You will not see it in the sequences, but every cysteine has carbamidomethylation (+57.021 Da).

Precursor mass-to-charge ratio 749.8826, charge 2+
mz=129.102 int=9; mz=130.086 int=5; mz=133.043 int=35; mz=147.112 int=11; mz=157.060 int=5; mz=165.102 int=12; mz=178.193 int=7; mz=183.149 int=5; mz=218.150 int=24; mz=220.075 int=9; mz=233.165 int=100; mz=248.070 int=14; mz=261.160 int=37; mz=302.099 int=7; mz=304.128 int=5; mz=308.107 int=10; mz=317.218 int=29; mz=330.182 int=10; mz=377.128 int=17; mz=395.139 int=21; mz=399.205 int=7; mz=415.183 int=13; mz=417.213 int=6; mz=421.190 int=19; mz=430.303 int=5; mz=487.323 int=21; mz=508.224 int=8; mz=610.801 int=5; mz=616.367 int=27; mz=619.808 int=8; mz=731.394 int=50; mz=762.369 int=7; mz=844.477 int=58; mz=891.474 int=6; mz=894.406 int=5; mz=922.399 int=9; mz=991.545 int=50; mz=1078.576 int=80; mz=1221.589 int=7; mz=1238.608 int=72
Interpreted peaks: 147.112 y1+; 218.150 y2+; 317.218 y3+; 430.303 y4+; 487.323 y5+; 616.367 y6+; 731.394 y7+; 844.477 y8+; 991.545 y9+; 1078.576 y10+; 1238.608 y11+; 619.808 y11++; 261.160 b2+; 421.190 b3+; 508.224 b4+; 129.102 y1-H2O+; 130.086 y1-NH3+; 1221.589 y11-NH3+; 610.801 y11-H2O++; 233.165 a2+; 220.075 CS-CO internal; 248.070 CS internal; 302.099 DEG internal; 308.107 FC internal; 377.128 FCS-H2O internal; 395.139 FCS internal; 415.183 LDEG internal; 133.043 imm(C(cam))
Possible identities:
  LFCSFLDEGIVAK [0.99]
Modifications: only the fixed ones; Explained intensity: 90%; Bond coverage: 11 of 12; Organism: Homo sapiens; Observed mass: 1497.751 Da; Order not fixed by the main ion series: L1-F2

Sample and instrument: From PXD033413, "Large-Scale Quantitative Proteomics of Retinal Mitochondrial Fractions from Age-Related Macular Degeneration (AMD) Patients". Biological source: Homo sapiens. The sample: material: retinal pigment epithelium, organelle-enriched fraction; clinical group: early AMD (Minnesota Grading System stage 2). Protein digestion was performed with trypsin. Analysis was carried out on Orbitrap Fusion Lumos.